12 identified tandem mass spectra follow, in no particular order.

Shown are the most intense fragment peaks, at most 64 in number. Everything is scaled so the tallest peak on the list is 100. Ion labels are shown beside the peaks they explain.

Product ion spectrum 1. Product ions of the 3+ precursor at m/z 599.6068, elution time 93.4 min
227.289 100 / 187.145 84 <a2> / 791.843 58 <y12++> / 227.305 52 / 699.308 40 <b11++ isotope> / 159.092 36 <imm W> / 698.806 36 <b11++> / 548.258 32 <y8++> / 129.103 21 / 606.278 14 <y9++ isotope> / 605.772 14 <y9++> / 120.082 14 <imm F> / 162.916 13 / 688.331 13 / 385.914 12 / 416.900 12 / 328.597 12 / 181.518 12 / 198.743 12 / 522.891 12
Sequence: TIWGEDC[+45.9877]LEFRPER 90%

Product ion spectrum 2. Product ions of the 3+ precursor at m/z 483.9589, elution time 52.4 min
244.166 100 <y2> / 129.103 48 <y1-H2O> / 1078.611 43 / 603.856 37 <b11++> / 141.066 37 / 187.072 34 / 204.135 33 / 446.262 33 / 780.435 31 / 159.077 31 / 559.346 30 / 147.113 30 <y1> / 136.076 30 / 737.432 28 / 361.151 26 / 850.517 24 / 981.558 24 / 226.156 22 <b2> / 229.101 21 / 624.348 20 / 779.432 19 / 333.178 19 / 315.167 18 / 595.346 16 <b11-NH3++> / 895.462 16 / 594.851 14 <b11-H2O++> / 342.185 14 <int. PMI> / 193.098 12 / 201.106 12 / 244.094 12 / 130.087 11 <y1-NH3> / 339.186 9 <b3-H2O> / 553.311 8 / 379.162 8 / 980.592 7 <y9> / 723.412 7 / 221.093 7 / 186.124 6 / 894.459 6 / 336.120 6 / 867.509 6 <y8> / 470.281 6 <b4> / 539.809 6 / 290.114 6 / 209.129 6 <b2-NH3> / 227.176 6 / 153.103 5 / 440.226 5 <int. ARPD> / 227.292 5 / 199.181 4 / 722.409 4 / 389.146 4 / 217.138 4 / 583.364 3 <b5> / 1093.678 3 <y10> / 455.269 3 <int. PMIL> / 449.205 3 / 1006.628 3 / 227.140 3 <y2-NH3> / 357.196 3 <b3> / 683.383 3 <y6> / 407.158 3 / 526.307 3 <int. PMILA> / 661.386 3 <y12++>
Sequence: KPMILALARPDPK 99%

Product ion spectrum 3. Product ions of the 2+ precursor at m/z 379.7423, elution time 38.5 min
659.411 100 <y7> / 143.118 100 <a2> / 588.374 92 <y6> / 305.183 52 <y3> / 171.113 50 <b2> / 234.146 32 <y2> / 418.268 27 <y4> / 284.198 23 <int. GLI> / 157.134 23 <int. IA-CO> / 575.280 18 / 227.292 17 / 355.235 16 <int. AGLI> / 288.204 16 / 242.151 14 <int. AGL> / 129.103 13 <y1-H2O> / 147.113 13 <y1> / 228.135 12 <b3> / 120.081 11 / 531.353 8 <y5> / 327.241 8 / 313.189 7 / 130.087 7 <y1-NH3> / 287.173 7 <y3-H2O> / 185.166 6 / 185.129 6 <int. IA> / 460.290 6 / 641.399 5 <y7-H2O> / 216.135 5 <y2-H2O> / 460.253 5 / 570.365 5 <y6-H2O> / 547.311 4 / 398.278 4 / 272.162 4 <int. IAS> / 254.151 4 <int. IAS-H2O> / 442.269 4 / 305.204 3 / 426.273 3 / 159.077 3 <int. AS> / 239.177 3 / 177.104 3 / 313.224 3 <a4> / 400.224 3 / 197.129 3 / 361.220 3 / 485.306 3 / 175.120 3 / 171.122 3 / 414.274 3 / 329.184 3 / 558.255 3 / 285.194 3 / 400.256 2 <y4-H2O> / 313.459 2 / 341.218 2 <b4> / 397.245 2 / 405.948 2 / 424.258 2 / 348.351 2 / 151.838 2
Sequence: VAGLIASK 99%

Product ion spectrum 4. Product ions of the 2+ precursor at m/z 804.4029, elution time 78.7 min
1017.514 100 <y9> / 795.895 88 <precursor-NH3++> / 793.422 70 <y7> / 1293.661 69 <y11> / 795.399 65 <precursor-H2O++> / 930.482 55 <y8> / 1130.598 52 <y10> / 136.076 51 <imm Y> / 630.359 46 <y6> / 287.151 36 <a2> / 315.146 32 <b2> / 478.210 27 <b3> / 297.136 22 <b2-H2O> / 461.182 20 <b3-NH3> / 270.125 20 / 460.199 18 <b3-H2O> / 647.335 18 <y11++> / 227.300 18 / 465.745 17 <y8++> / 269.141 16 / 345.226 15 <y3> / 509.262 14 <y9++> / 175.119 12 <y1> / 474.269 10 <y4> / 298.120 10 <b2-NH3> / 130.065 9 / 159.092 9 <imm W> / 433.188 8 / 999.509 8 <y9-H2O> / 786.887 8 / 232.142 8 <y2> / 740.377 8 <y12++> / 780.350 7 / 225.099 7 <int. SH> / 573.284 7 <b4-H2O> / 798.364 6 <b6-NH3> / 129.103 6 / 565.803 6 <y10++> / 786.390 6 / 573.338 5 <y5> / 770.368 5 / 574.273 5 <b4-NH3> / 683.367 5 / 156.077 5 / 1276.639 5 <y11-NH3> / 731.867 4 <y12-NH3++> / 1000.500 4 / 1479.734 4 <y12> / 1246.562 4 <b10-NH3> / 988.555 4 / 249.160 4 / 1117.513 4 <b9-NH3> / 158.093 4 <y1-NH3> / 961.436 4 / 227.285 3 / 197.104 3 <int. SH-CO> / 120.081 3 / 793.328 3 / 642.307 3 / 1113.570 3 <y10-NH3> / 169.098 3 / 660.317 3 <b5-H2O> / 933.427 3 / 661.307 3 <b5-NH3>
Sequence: QWYLSHYGVELGR 99%

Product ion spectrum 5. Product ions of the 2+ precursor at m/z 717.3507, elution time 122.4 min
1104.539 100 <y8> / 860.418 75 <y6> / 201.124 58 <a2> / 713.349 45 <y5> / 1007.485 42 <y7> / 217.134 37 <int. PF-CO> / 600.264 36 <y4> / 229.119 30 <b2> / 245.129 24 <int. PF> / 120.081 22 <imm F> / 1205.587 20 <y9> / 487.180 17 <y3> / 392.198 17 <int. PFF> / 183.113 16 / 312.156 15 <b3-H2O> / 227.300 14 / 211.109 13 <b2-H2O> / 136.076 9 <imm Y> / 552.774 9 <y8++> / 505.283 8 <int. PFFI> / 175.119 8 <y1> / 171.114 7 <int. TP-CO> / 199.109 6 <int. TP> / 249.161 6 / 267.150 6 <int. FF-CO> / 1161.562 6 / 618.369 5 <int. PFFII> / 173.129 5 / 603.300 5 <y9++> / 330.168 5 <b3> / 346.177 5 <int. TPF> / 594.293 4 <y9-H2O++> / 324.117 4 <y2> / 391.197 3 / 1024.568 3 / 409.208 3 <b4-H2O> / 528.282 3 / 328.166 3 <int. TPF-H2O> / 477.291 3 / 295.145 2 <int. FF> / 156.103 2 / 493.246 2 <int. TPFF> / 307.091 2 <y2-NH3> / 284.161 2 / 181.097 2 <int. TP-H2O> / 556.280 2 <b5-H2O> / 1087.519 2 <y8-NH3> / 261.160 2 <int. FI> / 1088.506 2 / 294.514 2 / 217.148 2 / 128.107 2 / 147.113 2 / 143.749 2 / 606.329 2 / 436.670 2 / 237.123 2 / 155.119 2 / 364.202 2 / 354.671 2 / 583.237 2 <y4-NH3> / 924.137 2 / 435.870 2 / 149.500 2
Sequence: EVTPFFIIYC[+45.9877]R 99%

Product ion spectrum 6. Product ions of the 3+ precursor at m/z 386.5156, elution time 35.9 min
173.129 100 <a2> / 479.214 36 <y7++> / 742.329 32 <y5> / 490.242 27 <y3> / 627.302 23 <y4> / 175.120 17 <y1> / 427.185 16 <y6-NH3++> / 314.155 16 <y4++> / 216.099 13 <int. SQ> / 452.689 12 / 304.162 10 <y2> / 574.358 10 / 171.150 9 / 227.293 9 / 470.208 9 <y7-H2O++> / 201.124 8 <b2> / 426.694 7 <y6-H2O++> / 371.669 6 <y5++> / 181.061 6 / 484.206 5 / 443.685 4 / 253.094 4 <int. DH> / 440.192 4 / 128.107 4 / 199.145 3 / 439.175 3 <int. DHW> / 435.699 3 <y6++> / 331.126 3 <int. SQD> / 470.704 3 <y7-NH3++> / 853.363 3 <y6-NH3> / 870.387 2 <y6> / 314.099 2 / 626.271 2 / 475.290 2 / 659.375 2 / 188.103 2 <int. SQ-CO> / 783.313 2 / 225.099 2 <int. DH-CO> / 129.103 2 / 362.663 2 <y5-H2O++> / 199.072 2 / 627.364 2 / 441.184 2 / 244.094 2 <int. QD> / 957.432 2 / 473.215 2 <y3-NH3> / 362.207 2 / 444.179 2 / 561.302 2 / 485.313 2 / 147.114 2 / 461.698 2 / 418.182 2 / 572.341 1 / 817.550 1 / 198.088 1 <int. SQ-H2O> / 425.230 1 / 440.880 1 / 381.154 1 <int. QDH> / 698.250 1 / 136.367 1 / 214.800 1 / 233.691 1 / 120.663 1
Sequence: SLSQDHWER 99%

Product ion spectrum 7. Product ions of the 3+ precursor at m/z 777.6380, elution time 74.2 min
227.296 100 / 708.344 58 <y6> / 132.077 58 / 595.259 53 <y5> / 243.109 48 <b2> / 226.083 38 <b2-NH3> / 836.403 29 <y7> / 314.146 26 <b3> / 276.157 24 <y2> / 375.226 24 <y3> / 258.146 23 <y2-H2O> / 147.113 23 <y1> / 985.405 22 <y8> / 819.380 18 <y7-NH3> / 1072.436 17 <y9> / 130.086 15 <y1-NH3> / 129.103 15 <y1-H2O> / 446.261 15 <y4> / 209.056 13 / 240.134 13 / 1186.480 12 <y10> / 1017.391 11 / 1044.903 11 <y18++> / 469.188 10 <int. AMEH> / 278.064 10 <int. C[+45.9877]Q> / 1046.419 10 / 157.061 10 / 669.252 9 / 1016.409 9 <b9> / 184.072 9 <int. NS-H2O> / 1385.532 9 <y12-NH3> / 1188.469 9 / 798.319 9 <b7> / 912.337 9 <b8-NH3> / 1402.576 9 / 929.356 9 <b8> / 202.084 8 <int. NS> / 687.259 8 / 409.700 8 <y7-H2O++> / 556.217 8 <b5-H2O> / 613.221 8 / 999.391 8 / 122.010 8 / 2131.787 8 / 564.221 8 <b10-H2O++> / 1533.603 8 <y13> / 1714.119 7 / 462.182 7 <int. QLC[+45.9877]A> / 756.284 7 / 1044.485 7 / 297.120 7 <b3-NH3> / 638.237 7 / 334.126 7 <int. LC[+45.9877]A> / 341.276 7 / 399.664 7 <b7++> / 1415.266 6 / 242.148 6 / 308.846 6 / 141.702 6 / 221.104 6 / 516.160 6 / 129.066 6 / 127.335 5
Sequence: NQAMEHSMSENSC[+45.9877]QLC[+45.9877]AVEK 99%

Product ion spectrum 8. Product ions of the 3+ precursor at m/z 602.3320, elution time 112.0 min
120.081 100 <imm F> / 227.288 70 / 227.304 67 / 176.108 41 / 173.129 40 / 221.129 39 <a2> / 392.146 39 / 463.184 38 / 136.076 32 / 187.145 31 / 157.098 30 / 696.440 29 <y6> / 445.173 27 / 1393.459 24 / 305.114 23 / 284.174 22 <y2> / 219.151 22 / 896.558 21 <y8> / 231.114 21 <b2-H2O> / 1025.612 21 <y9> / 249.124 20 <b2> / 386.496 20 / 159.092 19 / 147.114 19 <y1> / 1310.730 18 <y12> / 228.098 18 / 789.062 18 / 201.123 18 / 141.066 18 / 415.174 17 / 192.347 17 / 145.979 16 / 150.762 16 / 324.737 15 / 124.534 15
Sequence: FTVFGEVESLSLVLHK 90%

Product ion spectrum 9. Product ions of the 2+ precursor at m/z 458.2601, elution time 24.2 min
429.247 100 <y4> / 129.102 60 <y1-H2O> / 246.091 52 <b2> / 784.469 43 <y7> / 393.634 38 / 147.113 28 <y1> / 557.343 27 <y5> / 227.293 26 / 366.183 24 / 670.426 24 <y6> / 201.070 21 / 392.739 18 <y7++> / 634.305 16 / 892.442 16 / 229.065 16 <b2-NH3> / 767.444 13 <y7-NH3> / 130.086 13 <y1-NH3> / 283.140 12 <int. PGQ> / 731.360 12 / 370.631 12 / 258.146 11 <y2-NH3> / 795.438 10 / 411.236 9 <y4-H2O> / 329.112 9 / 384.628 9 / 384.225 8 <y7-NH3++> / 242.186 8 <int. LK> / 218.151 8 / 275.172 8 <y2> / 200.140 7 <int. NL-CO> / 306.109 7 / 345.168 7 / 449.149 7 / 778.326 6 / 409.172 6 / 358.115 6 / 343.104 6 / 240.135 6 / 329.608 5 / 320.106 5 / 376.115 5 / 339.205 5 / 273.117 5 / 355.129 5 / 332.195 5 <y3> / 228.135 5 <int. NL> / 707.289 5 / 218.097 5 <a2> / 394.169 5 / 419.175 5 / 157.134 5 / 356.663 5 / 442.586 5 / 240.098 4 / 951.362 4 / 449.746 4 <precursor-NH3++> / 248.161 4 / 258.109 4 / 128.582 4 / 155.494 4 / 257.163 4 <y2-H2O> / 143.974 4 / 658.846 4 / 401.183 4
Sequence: MNLKPGQK 90%

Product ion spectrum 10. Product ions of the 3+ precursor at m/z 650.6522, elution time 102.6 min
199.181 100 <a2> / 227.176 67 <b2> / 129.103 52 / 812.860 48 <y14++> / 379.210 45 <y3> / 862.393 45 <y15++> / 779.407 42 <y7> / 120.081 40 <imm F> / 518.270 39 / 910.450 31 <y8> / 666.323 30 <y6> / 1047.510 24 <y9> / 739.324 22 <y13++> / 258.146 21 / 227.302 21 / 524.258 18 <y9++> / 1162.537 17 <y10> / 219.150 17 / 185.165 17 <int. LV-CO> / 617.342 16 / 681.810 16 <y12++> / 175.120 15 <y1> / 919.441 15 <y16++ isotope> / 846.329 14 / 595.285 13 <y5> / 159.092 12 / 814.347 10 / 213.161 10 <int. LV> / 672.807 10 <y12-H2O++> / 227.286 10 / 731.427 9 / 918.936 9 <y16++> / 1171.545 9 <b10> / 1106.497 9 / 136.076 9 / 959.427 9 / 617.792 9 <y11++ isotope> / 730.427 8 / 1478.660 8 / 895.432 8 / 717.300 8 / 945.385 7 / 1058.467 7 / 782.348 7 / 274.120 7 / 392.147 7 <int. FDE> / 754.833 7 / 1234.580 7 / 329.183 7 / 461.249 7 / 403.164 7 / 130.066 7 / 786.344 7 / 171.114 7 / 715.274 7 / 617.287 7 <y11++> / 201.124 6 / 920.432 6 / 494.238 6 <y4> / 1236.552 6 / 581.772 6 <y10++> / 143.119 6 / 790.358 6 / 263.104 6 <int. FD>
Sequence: ILVFDEADHMLATDGFR 99%

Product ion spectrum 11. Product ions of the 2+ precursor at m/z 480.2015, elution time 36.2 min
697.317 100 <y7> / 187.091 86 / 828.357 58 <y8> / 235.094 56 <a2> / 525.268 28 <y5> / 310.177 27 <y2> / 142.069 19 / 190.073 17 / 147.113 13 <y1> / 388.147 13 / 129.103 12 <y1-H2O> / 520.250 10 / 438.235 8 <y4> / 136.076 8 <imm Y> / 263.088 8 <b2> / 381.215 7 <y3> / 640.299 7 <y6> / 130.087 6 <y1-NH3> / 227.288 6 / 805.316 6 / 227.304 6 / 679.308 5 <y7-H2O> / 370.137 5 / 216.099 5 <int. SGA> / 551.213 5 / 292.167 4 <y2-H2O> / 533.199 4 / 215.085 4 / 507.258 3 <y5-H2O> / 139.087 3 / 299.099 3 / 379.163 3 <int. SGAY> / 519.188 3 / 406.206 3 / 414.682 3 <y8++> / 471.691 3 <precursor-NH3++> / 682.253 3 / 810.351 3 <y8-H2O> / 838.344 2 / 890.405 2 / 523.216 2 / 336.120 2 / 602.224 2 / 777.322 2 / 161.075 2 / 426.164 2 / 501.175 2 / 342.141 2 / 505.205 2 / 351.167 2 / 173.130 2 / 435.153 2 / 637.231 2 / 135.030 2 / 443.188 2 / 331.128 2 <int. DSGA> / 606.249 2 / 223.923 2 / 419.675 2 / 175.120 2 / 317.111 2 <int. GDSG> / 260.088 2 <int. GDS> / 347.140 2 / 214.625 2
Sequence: MMGDSGAYK 99%

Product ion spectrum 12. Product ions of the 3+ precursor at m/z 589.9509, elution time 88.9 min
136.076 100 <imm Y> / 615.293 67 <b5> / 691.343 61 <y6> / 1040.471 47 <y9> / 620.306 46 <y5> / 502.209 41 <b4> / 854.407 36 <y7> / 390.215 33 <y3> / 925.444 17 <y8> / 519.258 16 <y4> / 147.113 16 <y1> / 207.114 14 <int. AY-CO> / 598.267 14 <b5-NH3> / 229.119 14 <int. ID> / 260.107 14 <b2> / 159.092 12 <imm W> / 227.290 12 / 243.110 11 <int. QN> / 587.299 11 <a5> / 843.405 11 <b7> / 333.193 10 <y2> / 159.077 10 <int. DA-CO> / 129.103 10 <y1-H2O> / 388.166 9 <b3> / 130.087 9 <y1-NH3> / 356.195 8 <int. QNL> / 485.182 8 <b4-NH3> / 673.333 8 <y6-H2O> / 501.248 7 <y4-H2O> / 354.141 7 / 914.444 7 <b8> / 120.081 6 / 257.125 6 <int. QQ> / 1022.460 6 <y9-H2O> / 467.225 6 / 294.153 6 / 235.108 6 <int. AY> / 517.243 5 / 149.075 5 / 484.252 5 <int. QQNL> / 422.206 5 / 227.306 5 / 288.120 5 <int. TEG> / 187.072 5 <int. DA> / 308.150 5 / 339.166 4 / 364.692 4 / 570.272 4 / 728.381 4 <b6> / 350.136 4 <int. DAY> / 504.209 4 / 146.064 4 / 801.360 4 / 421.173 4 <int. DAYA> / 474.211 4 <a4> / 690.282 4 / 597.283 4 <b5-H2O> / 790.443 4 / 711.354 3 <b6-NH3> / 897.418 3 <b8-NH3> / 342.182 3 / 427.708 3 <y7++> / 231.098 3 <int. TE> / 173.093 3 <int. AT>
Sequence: MQQNLIDAYATEGWK 99%

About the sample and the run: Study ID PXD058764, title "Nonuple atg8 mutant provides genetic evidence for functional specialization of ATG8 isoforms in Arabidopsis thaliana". The sample derives from Arabidopsis thaliana. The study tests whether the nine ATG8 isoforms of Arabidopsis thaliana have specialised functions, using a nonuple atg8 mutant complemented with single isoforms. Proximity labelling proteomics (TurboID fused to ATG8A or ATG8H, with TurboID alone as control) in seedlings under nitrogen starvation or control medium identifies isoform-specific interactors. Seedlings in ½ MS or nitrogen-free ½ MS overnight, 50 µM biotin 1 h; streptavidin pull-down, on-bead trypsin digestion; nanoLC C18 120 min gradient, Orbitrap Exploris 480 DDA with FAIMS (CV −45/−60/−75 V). Recorded for this sample: strain: Col-0; material: seedlings, 7-day-old; extract: streptavidin pull-down of biotinylated proteins, on-bead trypsin digest. The sample was digested using trypsin. MS2 spectra: HCD, acquired on Orbitrap Exploris 480.